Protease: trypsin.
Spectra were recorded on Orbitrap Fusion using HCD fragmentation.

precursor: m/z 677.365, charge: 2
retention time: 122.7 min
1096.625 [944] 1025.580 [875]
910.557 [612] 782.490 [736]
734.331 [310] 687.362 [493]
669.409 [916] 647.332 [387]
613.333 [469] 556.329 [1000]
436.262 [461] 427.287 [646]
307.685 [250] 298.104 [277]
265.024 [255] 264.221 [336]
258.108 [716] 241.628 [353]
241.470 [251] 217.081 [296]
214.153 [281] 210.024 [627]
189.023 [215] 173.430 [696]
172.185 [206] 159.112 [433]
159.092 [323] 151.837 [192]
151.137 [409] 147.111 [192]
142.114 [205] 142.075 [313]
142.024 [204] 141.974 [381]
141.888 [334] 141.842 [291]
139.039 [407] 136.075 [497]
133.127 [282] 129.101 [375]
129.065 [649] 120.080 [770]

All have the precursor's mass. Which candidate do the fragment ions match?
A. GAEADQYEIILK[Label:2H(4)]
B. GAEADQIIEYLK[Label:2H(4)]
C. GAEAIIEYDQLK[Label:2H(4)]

Final answer: B, GAEADQIIEYLK[Label:2H(4)]. Matched b and y fragment ions: 9 for A, 12 for B and 7 for C.

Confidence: 0.99
Fragment assignments: y4 (556.329), y9 (1096.625), y5 (669.409), y8 (1025.580), y6 (782.490), b3 (258.108), b2 (129.065), y3 (427.287), y7 (910.557), Y immonium (136.075), y10++ (613.333), y1 (151.137), y2 (264.221), y1-H2O (133.127)